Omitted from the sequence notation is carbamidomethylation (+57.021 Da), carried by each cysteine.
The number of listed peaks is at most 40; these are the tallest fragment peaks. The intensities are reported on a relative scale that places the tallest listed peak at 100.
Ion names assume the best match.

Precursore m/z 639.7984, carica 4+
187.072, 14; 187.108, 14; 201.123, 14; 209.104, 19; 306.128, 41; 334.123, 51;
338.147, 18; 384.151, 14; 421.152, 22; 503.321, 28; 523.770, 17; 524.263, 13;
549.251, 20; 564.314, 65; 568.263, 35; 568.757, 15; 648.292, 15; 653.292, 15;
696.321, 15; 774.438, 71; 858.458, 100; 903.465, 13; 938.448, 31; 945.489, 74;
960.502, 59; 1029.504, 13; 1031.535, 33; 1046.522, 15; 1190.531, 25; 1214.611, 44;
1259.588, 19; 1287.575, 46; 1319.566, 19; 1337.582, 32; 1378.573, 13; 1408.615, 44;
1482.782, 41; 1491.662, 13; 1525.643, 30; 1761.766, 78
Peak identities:
m/z 209.104: b2
m/z 338.147: b3
m/z 503.321: y5
m/z 568.263: b10++
m/z 774.438: y8
m/z 960.502: y10
m/z 1031.535: y11
m/z 1525.643: b13
Candidate peptides:
  AHEPTHFTVDCTEAGEGDVSVGIK (prob. 0.90)
Elemental formula: C108H166N30O40S
Precursor error: +1.8 ppm
Share of listed intensity explained: 23%
Bonds covered: 7 of 23
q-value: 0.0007
From protein: Filamin-B isoform X1 (flnba, A0AC58GU10)
Location: 759-782
Measured neutral mass: 2555.164 Da

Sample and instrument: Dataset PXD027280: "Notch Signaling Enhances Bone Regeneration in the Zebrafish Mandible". Sample: Danio rerio. Sample conditions: material: regenerating mandible tissue. The enzyme used for digestion was trypsin. What were the spectra measured on? Q Exactive HF. The peak lists were processed by MaxQuant, which moves fragments of known charge to their 1+ m/z.